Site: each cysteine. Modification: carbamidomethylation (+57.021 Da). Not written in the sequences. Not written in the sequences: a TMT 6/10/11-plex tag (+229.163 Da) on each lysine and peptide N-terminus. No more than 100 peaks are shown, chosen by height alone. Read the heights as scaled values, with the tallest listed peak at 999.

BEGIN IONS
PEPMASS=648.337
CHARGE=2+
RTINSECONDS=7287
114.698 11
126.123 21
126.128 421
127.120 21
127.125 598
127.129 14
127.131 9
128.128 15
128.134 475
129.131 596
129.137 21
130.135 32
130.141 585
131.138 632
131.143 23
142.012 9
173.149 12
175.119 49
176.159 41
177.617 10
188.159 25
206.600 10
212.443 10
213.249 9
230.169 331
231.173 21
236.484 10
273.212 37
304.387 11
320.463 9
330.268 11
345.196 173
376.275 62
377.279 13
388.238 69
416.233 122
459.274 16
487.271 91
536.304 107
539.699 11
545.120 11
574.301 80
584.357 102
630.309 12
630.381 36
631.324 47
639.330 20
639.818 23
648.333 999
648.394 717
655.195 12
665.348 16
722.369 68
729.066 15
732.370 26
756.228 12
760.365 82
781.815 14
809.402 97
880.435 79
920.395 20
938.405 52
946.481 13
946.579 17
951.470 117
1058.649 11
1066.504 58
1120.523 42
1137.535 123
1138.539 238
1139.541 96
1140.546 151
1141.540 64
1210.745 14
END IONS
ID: DAASGECK 0.99
Calculated mass: 1294.6593 Da
Share of listed intensity explained: 75%
Bond coverage: 7 of 7
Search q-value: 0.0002
Neutral mass: 1294.659 Da
Order not fixed by the main ion series: none
Peak identities: 376.275: y1 +K, 536.304: y2 +C, 665.348: y3 +E, 722.369: y4 +G, 809.402: y5 +S, 880.435: y6 +A, 951.470: y7 +A, 345.196: b1 +D, 416.233: b2 +A, 487.271: b3 +A, 574.301: b4 +S, 631.324: b5 +G, 760.365: b6 +E, 920.395: b7 +C, 388.238: a2, 459.274: a3, 732.370: a6, 639.330: precursor-H2O++, 639.818: precursor-NH3++, 648.333: precursor++, 230.169: cleaved tag, 126.123: reporter, 126.128: reporter, 127.120: reporter, 127.125: reporter, 127.129: reporter, 127.131: reporter, 128.128: reporter, 128.134: reporter, 129.131: reporter, 129.137: reporter, 130.135: reporter, 130.141: reporter, 131.138: reporter, 131.143: reporter, 231.173: cleaved tag iso1, 377.279: y1 iso1

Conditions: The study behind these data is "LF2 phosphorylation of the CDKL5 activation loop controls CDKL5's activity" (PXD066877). The sample was taken from Chlamydomonas reinhardtii. Experimental condition: method: TMT 6-plex, Q Exactive Plus. Digestion was done with trypsin. Fragment ions were generated by HCD.